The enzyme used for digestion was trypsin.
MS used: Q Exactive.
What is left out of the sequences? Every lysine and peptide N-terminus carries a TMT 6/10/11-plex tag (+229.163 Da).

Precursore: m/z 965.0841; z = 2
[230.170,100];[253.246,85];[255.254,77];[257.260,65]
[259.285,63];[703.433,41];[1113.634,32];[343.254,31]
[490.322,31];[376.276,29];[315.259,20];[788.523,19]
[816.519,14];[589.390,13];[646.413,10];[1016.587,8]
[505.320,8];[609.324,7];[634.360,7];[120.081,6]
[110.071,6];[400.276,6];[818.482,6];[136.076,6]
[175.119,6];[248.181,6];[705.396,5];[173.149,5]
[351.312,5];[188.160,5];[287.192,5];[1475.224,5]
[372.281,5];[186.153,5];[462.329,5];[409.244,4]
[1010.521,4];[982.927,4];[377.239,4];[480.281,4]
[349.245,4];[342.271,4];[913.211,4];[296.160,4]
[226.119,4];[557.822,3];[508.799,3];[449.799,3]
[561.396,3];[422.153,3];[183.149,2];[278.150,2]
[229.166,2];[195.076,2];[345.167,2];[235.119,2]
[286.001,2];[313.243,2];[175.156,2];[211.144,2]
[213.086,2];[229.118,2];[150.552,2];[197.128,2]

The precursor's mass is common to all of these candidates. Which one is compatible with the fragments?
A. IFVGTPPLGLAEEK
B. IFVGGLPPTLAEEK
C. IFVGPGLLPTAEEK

Answer: B, IFVGGLPPTLAEEK. Matched b and y ions: 9 for A, 14 for B and 10 for C.

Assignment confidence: 0.90
Assignments: 120.081 imm(F) | 230.170 cleaved tag | 278.150 int PPT-H2O | 296.160 int PPT | 315.259 a1 | 343.254 b1 | 376.276 y1 | 409.244 int LPPT | 462.329 a2 | 480.281 int PPTLA | 490.322 b2 | 505.320 y2 | 508.799 y7²⁺ | 561.396 a3 | 589.390 b3 | 609.324 int PPTLAE | 634.360 y3 | 646.413 b4 | 703.433 b5 | 705.396 y4 | 788.523 a6 | 816.519 b6 | 818.482 y5 | 1016.587 y7 | 1113.634 y8